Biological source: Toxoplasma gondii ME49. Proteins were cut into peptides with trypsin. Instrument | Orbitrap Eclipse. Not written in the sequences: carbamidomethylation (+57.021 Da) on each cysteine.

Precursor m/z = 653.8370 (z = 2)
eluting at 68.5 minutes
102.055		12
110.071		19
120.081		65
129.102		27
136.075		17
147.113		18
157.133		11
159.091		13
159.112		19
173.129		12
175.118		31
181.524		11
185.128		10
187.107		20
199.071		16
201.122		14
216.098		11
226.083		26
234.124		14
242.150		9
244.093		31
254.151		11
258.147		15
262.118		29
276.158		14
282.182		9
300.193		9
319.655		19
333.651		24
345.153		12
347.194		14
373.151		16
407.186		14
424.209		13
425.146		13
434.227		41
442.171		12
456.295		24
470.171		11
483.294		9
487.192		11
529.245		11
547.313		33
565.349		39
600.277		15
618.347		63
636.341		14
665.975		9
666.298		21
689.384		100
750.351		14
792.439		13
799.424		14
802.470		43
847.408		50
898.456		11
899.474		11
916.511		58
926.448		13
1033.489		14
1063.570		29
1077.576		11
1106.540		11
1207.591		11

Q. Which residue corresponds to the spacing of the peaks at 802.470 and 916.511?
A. Spacing 114.041 -> asparagine (N), residue mass 114.043.

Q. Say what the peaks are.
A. 147.113 = y_1 +K; 276.158 = y_2 +E; 347.194 = y_3 +A; 434.227 = y_4 +S; 547.313 = y_5 +L; 618.347 = y_6 +A; 689.384 = y_7 +A; 802.470 = y_8 +L; 916.511 = y_9 +N; 1063.570 = y_10 +F; 244.093 = b_2 +EN; 129.102 = y_1-H2O; 258.147 = y_2-H2O; 899.474 = y_9-NH3; 226.083 = b_2-H2O; 373.151 = b_3-H2O; 487.192 = b_4-H2O; 600.277 = b_5-H2O; 102.055 = a_1; 216.098 = a_2; 157.133 = internal-LA-CO; 173.129 = internal-LS-CO; 185.128 = internal-LA; 201.122 = internal-LS; 234.124 = internal-NF-CO; 262.118 = internal-NF; 120.081 = Imm-F

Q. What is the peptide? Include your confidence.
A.
* ENFNLAALSAEK, 0.99

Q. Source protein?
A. Transmembrane protein (TGME49_205360, S8GDT3), residues 1634 to 1645.